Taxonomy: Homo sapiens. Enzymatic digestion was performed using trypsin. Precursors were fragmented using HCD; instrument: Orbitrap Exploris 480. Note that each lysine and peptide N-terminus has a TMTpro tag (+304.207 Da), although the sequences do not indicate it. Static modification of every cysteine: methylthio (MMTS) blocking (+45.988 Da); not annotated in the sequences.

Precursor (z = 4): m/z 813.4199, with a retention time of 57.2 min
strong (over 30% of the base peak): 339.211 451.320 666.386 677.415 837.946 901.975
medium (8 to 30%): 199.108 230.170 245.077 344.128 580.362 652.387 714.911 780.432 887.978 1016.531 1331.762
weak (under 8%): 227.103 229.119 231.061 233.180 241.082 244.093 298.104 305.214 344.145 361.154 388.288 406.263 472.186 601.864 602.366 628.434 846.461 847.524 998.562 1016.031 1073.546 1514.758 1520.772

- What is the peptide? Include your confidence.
  TFPRPVTVEPMDQLDDEEGLPEK
Assignment confidence: 99%

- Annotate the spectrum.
  y3 (677.415), b9^2+ (666.386), y3^2+ (339.211), b12^2+ (837.946), y1 (451.320), b13^2+ (901.975), y2 (580.362), b11^2+ (780.432), b15^2+ isotope (1016.531), b10^2+ (714.911), internal PMD (344.128), b9 (1331.762), internal DE (245.077), internal EP-28 (199.108), internal DQ (244.093), b15^2+ (1016.031), internal DD (231.061), b16^2+ (1073.546), b8^2+ isotope (602.366), b8^2+ (601.864), whole tag (305.214), b1 (406.263), internal PMDQ (472.186), internal EP (227.103), y5 (847.524), internal VE (229.119), internal LDD (344.145)

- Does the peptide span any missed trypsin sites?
  Missed sites: 0.

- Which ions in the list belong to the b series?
  b1, b8, b9, b10, b11, b12, b13, b15 and b16.